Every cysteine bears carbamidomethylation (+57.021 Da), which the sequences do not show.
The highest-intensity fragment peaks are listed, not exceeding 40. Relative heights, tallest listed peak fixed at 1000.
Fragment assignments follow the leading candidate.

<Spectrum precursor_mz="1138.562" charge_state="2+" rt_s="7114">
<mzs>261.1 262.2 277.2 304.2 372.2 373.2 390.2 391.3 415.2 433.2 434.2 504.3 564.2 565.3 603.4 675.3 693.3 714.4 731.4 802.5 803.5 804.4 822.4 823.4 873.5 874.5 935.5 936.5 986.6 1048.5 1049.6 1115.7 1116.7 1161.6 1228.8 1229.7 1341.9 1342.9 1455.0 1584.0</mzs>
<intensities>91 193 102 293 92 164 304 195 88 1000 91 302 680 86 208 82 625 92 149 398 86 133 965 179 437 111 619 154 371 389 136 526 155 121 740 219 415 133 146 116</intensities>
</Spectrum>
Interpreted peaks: y(2) +DK (262.2), y(3) +E (391.3), y(4) +L (504.3), y(5) +V (603.4), y(6) +Q (731.4), y(7) +A (802.5), y(8) +A (873.5), y(9) +L (986.6), y(10) +E (1115.7), y(11) +L (1228.8), y(12) +I (1341.9), y(13) +L (1455.0), y(14) +E (1584.0), b(2) +[Formyl]-QF (304.2), b(3) +E (433.2), b(4) +M (564.2), b(5) +E (693.3), b(6) +E (822.4), b(7) +L (935.5), b(8) +I (1048.5), b(9) +L (1161.6), y(3)-18 (373.2), y(6)-17 (714.4), b(3)-18 (415.2), b(5)-18 (675.3), b(6)-18 (804.4), b(3) isotope (434.2), b(4) isotope (565.3), y(7) isotope (803.5), b(6) isotope (823.4), y(8) isotope (874.5), b(7) isotope (936.5), b(8) isotope (1049.6), y(10) isotope (1116.7), y(11) isotope (1229.7), y(12) isotope (1342.9)
ID: [Formyl]-QFEMEELILELAAQVLEDK
Estimated confidence: probable
Mods: formylation on the N-terminus | Explained intensity: 95% | Bonds covered: 16 of 18 | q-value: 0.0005 | Protein: Calsequestrin-1 (CASQ1, P31415) | Protein positions: 84-102 | Observed mass: 2275.109 Da

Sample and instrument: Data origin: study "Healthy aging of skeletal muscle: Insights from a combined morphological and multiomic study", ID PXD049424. The biological material was derived from Homo sapiens. Sample conditions: material: skeletal muscle biopsy; clinical group: healthy (no neuromuscular disorder); extract: whole tissue protein lysate, tryptic digest. The digestion used trypsin. Mass spectrometer: Orbitrap Fusion Lumos. Fragmentation method: HCD. Fragment masses are of low resolution, good to about 0.5 m/z.